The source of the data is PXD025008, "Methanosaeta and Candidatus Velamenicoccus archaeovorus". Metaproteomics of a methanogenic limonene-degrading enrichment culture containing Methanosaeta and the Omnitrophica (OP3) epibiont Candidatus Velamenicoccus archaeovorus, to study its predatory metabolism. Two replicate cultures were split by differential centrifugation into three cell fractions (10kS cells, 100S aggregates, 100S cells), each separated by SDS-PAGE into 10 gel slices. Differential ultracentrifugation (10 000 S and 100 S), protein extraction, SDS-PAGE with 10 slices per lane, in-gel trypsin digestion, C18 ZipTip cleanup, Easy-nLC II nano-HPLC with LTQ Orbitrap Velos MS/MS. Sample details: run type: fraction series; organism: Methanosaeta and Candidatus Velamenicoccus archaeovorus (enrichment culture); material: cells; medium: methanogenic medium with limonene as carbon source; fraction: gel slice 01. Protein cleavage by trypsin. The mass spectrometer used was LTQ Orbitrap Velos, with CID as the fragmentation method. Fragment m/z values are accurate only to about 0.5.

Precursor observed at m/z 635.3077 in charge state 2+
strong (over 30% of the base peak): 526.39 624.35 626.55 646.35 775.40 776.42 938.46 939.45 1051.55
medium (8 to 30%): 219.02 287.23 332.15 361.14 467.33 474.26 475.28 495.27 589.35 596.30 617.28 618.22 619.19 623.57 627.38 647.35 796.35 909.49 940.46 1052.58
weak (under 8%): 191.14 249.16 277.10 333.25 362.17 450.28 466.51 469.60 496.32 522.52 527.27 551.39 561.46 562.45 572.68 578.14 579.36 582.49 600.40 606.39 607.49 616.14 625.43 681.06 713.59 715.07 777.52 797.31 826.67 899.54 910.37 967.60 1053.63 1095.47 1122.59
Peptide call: FALYEGDLGER (confident)
Chemical formula: C57H84N14O19
Monoisotopic mass: 1268.6037 Da
Matched intensity: 80%
Measured neutral mass: 1268.601 Da
Order not fixed by the main ion series: G9-E10
Fragment annotation:
a2 191.14
b2 219.02
y2-17 287.23
b3 332.15
y3 361.14
y3 M+1 362.17
a4 467.33
y4 474.26
y4 M+1 475.28
b4 495.27
b4 M+1 496.32
y9^2 526.39
y5 589.35
a5 596.30
b5-18 606.39
b5 624.35
b5 M+1 625.43
p-18^2 626.55
y6 646.35
y6 M+1 647.35
y7 775.40
y7 M+1 776.42
b7 796.35
b7 M+1 797.31
b8 909.49
b8 M+1 910.37
y8 938.46
y8 M+1 939.45
y9 1051.55
y9 M+1 1052.58
b10 1095.47
y10 1122.59